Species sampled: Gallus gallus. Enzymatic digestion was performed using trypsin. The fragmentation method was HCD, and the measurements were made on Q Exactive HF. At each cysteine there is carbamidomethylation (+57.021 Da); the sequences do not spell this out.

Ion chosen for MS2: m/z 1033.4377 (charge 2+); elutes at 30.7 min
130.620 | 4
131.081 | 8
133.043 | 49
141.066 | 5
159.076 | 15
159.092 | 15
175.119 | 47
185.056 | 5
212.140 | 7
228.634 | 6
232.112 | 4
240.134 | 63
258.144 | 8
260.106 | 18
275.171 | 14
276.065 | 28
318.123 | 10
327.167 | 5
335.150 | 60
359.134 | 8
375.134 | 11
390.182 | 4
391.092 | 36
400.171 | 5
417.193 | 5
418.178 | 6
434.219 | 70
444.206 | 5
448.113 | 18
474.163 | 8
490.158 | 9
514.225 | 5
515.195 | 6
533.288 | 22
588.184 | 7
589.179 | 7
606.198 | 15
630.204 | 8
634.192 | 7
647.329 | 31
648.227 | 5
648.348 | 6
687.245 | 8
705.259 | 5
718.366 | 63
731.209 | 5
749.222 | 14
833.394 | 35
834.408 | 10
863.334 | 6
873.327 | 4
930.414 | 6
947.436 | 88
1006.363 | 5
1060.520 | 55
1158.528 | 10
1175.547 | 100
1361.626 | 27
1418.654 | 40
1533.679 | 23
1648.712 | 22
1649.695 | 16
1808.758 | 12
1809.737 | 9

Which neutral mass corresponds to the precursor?
Result 2064.861 Da; calc: (m/z − 1.00728) × 2.

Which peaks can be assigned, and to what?
175.119	y1
335.150	y2
434.219	y3
533.288	y4
647.329	y5
718.366	y6
833.394	y7
947.436	y8
1060.520	y9
1175.547	y10
1361.626	y11
1418.654	y12
1533.679	y13
1648.712	y14
159.076	b2
258.144	b3
418.178	b4
648.227	b6
705.259	b7
1006.363	b9
318.123	y2-NH3
417.193	y3-NH3
930.414	y8-NH3
1158.528	y10-NH3
141.066	b2-H2O
240.134	b3-H2O
515.195	b5-H2O
687.245	b7-H2O
873.327	b8-H2O
131.081	a2
390.182	a4
232.112	internal VC-CO
260.106	internal VC
276.065	internal CD
359.134	internal DGW
375.134	internal VCD
391.092	internal CDD
448.113	internal CDDG
474.163	internal DDGW
490.158	internal VCDD
133.043	imm. C(cam)
159.092	imm. W

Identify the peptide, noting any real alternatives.
#1 GTVCDDGWDINDANVVCR [99%]